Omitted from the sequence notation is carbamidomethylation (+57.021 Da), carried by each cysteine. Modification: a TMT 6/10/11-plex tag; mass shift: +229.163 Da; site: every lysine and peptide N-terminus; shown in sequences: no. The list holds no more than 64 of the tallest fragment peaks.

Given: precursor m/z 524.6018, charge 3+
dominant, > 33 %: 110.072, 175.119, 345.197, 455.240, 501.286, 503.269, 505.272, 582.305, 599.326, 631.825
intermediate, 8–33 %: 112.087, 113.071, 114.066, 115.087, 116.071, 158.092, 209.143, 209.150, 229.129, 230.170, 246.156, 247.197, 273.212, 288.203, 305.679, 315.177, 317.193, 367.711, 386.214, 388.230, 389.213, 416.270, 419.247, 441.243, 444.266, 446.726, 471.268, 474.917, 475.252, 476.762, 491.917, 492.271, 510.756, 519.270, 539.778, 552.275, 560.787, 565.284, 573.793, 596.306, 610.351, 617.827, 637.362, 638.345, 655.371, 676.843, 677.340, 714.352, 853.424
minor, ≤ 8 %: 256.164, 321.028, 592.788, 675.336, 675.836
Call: DVGHRDQM(ox)AAAR
Est. probability: 99%
Modifications: oxidation on M8
Error: -0.1 ppm
Matched intensity: 53%
Bonds covered: 10 of 11
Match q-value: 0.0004
From protein: Catenin alpha-1 (CTNNA1, P35221)
Location: 200-211
Protein's organism: Homo sapiens
Measured neutral mass: 1570.784 Da
Peak labels: 175.119: y1 +R | 246.156: y2 +A | 317.193: y3 +A | 388.230: y4 +A | 345.197: b1 +D | 444.266: b2 +V | 501.286: b3 +G | 638.345: b4 +H | 455.240: b6++ +RD | 519.270: b7++ +Q | 592.788: b8++ +M(ox) | 158.092: y1-NH3 | 229.129: y2-NH3 | 471.268: y5-CH4SO | 599.326: y6-CH4SO | 714.352: y7-CH4SO | 389.213: b5-NH3++ | 446.726: b6-NH3++ | 510.756: b7-NH3++ | 416.270: a2 | 610.351: a4 | 503.269: p-CH4SO+++ | 110.072: imm(H) | 112.087: imm(R-NH3) | 230.170: intact tag

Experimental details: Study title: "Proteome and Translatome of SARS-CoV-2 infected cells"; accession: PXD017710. organism=Homo sapiens. Experimental condition: run type: fraction series; material: cells; fraction: 2. The proteins had been digested by trypsin. Acquisition details: instrument Q Exactive HF, fragmentation HCD.